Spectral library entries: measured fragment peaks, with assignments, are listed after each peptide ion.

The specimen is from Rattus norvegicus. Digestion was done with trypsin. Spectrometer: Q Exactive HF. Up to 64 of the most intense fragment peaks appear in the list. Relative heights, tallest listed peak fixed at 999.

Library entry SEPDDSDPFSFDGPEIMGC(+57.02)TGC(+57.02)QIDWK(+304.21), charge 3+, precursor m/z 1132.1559
120.081 37 Imm-F
213.087 79 int. PD
217.133 46 int. PF-CO
218.060 45 int. GC(+57.02)
227.103 81 int. EP
230.170 53
245.129 46 int. PF
284.124 80 int. GPE
289.098 71 int. C(+57.02)Q
305.215 47 whole tag
314.150 37 int. PFS-H2O
319.107 48 int. GC(+57.02)T
328.114 136 int. PDD
332.161 44 int. PFS
340.187 48 int. PEI
346.118 38 int. GC(+57.02)Q
399.151 49 int. DGPE
415.146 60 int. PDDS
451.320 651 y1
512.163 134
530.173 639 int. PDDSD
594.257 143 int. PFSFD
637.400 738 y2
712.399 50
728.238 54 b7-H2O
734.415 36 y3-H2O
746.250 58 b7
751.425 37
752.427 999 y3
774.295 74
795.260 37
811.467 39
843.314 38
859.363 45
861.325 55
865.511 391 y4
877.373 92
972.361 55 b9-H2O
975.559 48 y5-H2O
976.544 83 y5-NH3
990.372 95 b9
993.570 167 y5
1008.395 36
1059.392 46 b10-H2O
1077.407 83 b10
1123.422 106
1153.600 91 y6
1206.457 42 b11-H2O
1210.622 203 y7
1219.742 126
1224.471 45 b11
1311.670 148 y8
1406.539 51
1471.702 52 y9
1528.722 197 y10
1567.809 41
1622.615 36 b15
1659.764 140 y11
1680.849 43
1779.919 63
1851.959 128
1965.043 126
3024.569 54
3194.677 47
P(correct): 0.99